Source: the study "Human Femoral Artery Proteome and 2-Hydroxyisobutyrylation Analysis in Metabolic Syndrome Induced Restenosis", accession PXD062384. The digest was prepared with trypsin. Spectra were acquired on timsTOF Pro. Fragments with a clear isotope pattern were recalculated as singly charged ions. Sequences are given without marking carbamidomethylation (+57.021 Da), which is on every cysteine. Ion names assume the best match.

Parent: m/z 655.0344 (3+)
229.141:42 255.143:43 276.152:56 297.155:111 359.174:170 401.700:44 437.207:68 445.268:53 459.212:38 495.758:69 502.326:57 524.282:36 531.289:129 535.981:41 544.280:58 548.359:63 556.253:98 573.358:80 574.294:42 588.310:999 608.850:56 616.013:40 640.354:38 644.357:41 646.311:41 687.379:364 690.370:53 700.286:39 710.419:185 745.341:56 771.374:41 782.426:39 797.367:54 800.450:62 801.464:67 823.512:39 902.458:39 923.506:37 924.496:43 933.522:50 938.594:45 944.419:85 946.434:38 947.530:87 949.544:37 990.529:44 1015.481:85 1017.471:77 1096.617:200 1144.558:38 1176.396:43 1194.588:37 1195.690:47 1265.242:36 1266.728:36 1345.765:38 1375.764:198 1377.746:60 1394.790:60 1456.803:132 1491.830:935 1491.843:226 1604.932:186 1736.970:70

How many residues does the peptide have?
Peptide length = 17 residues.

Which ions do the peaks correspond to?
y2+ at 276.152, y4+ at 502.326, y5+ at 573.358, y6+ at 710.419, y7+ at 823.512, y9+ at 1096.617, y10+ at 1195.690, y11+ at 1266.728, y12+ at 1394.790, y13+ at 1491.830, y14+ at 1604.932, b3+ at 359.174, y12-NH3+ at 1377.746, y16-H2O++ at 923.506, internal PQA at 297.155, internal PQAVC at 556.253

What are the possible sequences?
VQMLPQAVCLLHALLEK, 0.99

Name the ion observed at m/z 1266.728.
m/z 1266.728 corresponds to y11+, i.e. the last 11 residues (AVCLLHALLEK), charge 1+.

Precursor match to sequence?
We calculate m/z 655.0338, so the error is +1.0 ppm.